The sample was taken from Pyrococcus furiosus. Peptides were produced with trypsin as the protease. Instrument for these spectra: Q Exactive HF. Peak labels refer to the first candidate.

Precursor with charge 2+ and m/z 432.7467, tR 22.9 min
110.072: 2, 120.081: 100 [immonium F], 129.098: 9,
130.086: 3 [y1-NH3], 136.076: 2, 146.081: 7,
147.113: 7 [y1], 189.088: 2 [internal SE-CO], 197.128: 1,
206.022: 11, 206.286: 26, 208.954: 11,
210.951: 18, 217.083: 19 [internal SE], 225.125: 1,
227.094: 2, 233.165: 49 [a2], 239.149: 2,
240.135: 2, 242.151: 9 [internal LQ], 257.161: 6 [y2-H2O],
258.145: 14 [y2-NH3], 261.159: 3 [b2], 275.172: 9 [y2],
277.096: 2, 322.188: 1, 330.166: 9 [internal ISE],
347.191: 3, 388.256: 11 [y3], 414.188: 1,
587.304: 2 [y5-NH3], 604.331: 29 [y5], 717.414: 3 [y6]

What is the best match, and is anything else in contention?
FISELQK
Probability: 0.99

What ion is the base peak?
The ion at m/z 120.081 is immonium F, corresponding to the immonium ion of phenylalanine.

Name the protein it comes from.
DNA-directed RNA polymerase subunit Rpo3 (rpo3, Q8U0E4), residues 252 to 258.

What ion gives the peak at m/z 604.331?
m/z 604.331 is labelled y5, which refers to the last 5 residues (SELQK), charge 1+.